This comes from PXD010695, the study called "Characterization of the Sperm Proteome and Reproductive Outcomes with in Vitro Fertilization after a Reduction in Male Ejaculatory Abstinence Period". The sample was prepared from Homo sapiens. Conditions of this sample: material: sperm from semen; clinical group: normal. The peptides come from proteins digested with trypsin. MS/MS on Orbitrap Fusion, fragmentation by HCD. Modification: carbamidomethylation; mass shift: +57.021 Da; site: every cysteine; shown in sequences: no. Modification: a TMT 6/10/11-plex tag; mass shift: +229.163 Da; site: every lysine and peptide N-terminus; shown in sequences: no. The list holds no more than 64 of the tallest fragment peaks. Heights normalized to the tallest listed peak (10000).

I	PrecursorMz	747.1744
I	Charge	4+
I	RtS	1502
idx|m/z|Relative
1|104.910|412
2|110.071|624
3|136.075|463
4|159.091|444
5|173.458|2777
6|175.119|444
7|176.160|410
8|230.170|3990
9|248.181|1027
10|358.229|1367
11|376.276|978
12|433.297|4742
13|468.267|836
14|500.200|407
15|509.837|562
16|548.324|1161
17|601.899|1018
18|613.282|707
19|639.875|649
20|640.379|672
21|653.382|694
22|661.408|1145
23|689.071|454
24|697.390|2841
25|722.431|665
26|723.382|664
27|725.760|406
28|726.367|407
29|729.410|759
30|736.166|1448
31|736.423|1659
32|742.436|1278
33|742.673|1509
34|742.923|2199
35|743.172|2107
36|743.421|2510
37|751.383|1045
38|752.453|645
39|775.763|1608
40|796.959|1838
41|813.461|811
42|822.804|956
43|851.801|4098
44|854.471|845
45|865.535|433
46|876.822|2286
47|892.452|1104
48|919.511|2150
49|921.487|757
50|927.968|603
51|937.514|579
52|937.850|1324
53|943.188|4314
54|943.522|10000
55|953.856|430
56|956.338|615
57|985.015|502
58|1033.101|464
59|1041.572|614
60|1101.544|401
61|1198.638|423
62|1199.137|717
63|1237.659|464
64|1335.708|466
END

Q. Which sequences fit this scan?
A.
1. QYTEAVKDCTEALKLDGK - high

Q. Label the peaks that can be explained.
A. 136.075 is immonium Y, 230.170 is tag ion, 358.229 is b1, 376.276 is y1, 433.297 is y2, 509.837 is y5^2+, 548.324 is y3, 601.899 is y7^2+, 639.875 is b7^2+, 640.379 is b7^2+ 13C, 661.408 is y4, 689.071 is y12^3+, 697.390 is b8^2+, 742.673 is p-H2O^4+, 742.923 is p-NH3^4+, 743.172 is p-NH3^4+ 13C, 743.421 is p-NH3^4+ 13C2, 751.383 is b4, 775.763 is b14^3+, 796.959 is y10^2+, 813.461 is b15^3+, 851.801 is b16^3+, 854.471 is y11^2+, 876.822 is y17^3+, 892.452 is b11^2+, 921.487 is b6, 927.968 is b12^2+, 1033.101 is y12^2+

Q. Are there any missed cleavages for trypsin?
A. Total missed: 2 (after K7 and K14).

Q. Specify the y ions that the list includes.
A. y1, y2, y3, y4, y5, y7, y10, y11, y12 and y17.

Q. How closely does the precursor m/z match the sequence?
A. +0.7 ppm, based on a calculated m/z of 747.1739.

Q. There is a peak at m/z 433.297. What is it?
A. At m/z 433.297: y2, corresponding to the last 2 residues (GK), charge 1+.